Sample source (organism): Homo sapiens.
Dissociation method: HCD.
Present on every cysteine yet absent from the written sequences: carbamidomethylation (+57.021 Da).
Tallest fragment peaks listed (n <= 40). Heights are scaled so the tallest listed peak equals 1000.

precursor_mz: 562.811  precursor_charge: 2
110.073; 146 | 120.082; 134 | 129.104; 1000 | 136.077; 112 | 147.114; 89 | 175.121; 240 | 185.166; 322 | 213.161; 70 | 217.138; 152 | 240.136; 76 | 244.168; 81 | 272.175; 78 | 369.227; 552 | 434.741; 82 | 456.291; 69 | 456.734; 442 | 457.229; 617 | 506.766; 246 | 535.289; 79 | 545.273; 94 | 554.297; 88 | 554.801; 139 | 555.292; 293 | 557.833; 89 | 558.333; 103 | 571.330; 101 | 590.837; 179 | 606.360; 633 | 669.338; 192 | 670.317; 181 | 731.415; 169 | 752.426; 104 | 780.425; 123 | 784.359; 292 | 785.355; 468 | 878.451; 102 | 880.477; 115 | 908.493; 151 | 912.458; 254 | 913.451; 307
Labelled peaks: 175.121 (y(1)) | 185.166 (a(2)) | 213.161 (b(2)) | 272.175 (y(2)) | 369.227 (y(3)) | 456.734 (y(8)++) | 554.297 (p-NH3++) | 555.292 (y(5)) | 669.338 (y(6)) | 784.359 (y(7)) | 912.458 (y(8))
Ranked matches:
#1 LVKDNGEPPR (0.99)
Modifications: none
Elemental formula: C48H81N15O16
Calculated mass: 1123.5986 Da
Intensity explained: 32%
Cleavages seen: 7 of 9
Measured neutral mass: 1123.607 Da